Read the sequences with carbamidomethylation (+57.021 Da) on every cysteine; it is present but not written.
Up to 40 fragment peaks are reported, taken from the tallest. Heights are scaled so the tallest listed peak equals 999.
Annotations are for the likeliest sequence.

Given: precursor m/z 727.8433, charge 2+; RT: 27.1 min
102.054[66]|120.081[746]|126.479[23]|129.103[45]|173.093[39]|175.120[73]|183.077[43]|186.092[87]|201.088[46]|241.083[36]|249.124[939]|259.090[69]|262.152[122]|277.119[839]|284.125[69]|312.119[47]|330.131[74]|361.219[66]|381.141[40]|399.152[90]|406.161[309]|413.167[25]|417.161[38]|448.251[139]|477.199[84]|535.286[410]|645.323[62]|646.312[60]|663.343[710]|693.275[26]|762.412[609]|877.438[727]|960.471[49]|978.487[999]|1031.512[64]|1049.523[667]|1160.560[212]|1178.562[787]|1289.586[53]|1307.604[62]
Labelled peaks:
175.120  y(1)
262.152  y(2)
361.219  y(3)
448.251  y(4)
535.286  y(5)
663.343  y(6)
762.412  y(7)
877.438  y(8)
978.487  y(9)
1049.523  y(10)
1178.562  y(11)
1307.604  y(12)
277.119  b(2)
406.161  b(3)
477.199  b(4)
693.275  b(6)
646.312  y(6)-NH3
960.471  y(9)-H2O
1031.512  y(10)-H2O
1160.560  y(11)-H2O
249.124  a(2)
173.093  int AT
183.077  int EA-H2O
201.088  int EA
312.119  int EEA-H2O
330.131  int EEA
417.161  int EATD
102.054  E immonium
120.081  F immonium
Leading candidate: FEEATDVQSSVSR
How sure: very strong
Monoisotopic mass: 1453.6685 Da; Explained intensity: 94%; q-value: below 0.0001

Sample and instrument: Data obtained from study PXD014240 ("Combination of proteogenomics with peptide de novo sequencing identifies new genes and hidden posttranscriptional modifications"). This sample is of Sordaria macrospora origin. Digestion was done with trypsin.